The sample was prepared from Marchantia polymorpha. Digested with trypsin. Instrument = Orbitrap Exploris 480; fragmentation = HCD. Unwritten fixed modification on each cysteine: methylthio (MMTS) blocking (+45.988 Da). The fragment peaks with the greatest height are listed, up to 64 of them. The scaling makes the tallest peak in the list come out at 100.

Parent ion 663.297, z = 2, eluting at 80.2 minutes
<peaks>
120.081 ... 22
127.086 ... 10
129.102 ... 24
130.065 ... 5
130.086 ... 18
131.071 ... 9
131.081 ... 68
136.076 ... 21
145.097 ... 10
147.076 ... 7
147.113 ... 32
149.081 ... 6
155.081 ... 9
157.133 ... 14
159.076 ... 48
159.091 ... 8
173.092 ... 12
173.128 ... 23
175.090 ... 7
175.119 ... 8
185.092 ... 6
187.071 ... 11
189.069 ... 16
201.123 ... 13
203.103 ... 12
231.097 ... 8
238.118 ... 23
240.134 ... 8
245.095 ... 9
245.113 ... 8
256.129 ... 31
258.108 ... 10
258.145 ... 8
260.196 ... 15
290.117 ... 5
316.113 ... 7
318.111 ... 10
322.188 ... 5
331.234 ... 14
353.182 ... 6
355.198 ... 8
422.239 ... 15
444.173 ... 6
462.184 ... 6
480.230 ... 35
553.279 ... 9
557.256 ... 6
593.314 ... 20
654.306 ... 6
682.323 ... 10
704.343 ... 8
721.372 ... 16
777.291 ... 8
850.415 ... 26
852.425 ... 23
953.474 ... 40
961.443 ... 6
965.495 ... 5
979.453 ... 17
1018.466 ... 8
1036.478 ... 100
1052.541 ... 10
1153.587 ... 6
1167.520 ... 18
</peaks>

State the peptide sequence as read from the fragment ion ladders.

A neutral mass of 1324.579 Da follows from the precursor at m/z 663.297 with charge 2+.

The y ladder begins at 19.018 (water plus a proton) and is read from the C-terminus:
y1 147.113: +128.095 = K
y2 260.196: +113.083 = L/I
y3 331.234: +71.038 = A
y4 480.230: +148.996 = C(+45.99)
y5 593.314: +113.084 = L/I
y6 721.372: +128.058 = Q
y7 850.415: +129.043 = E
y8 979.453: +129.038 = E
y9 1036.478: +57.025 = G
y10 1167.520: +131.042 = M
From the final y ion to the full peptide (MH+): 158.07 = possibly A + S, or G + T

The b ladder begins at 1.007 (a proton) and is read from the N-terminus:
b2 159.076: +158.069 = possibly A + S, or G + T
b3 290.117: +131.041 = M

Result: [158.069 Da]MGEEQLCALK, incomplete where a mass is shown. L stands for leucine or isoleucine, which have the same mass.

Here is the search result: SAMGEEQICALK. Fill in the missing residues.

The gap of 158.069 is SA, calculated 158.069.
Whole peptide: calculated 1324.583 Da, measured 1324.579.

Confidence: 99%
Marked peaks: 129.102 is y1-H2O; 130.086 is y1-NH3; 131.081 is a2; 147.113 is y1; 159.076 is b2; 187.071 is internal GE; 189.069 is internal MG; 258.108 is internal EQ; 260.196 is y2; 290.117 is b3; 316.113 is internal GEE; 318.111 is internal MGE; 331.234 is y3; 444.173 is internal GEEQ; 462.184 is internal QICA; 480.230 is y4; 593.314 is y5; 704.343 is y6-NH3; 721.372 is y6; 850.415 is y7; 961.443 is y8-H2O; 979.453 is y8; 1018.466 is y9-H2O; 1036.478 is y9; 1167.520 is y10